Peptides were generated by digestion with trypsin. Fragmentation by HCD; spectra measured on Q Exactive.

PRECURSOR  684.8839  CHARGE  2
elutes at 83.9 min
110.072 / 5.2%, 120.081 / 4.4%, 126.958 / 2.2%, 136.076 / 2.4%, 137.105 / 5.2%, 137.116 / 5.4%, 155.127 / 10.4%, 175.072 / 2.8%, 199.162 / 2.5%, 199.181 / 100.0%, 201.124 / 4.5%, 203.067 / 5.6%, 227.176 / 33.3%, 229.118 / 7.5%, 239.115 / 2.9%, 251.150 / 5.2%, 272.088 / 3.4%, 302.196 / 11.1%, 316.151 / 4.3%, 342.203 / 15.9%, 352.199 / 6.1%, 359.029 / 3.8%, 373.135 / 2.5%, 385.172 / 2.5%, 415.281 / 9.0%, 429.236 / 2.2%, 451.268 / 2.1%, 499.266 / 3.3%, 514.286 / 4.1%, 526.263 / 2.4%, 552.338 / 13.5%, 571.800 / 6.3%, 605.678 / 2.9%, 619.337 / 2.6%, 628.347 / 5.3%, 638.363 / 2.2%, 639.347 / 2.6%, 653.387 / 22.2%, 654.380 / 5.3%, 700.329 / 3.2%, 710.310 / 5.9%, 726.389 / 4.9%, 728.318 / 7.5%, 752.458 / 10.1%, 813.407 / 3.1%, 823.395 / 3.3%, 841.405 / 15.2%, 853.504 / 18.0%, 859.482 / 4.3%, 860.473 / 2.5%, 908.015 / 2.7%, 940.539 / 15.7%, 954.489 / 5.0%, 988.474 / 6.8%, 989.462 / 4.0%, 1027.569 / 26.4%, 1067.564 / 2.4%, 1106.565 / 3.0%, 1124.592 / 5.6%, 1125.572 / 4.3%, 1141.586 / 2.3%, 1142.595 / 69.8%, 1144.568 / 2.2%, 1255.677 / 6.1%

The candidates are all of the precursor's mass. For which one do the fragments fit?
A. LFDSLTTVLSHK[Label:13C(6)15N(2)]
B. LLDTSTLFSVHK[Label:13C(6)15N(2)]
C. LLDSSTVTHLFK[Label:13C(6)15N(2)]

The answer is LLDSSTVTHLFK[Label:13C(6)15N(2)], option C.

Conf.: 99%
Peak annotations: 110.072: imm H | 120.081: imm F | 137.116: y1-H2O | 155.127: y1 | 175.072: internal SS | 199.181: a2 | 201.124: internal TV | 203.067: internal DS | 227.176: b2 | 229.118: internal LD | 239.115: internal TH | 251.150: internal HL | 302.196: y2 | 316.151: internal LDS | 342.203: b3 | 352.199: internal THL | 415.281: y3 | 429.236: b4 | 451.268: internal VTHL | 499.266: internal THLF | 514.286: y9^2 | 552.338: y4 | 571.800: y10^2 | 619.337: y11-H2O^2 | 628.347: y11^2 | 653.387: y5 | 752.458: y6 | 853.504: y7 | 940.539: y8 | 954.489: b9 | 1027.569: y9 | 1124.592: y10-H2O | 1125.572: y10-NH3 | 1142.595: y10 | 1255.677: y11